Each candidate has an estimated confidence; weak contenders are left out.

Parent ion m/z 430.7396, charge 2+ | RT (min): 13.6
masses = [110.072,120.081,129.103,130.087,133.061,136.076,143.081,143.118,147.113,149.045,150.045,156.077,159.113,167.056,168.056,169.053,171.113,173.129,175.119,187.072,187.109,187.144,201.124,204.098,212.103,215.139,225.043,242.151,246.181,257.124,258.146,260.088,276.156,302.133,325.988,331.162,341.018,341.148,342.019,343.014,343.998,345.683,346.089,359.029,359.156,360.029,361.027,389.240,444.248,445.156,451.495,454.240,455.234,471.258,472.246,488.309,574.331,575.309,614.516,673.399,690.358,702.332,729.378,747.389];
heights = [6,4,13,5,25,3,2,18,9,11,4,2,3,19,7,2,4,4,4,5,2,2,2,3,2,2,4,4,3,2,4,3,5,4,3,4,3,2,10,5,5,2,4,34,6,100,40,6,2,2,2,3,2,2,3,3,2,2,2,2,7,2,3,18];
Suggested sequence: LGSDVIEK [0.99]
PTMs: none
Monoisotopic mass: 859.4651 Da
Error: -0.5 ppm
Matched intensity: 19%
Bond coverage: 7 of 7
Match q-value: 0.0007
Source protein: Elongation factor 1-gamma 2 (TEF4, P36008)
Organism: Saccharomyces cerevisiae
Neutral mass: 859.465 Da
Peptide ends: one end was not made by the enzyme
Order taken from the database: none
Identified fragments: y1-H2O+ at 129.103; y1-NH3+ at 130.087; a2+ at 143.118; y1+ at 147.113; b2+ at 171.113; b3+ at 258.146; y2+ at 276.156; y6++ at 345.683; y3+ at 389.240; y4+ at 488.309; y7-H2O+ at 729.378; y7+ at 747.389

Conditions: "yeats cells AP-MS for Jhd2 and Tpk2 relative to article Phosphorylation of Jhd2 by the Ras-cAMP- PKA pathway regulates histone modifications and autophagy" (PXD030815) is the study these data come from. Organism of origin: Saccharomyces cerevisiae. Conditions of this sample: material: affinity-purified protein complexes from cell lysate; medium: YPD rich medium; time: grown to OD600 1.0; extract: anti-FLAG or IgG bead affinity purification, on-bead trypsin digest. Protease for the digest: trypsin. For these measurements the instrument was Q Exactive HF and fragmentation was done by HCD.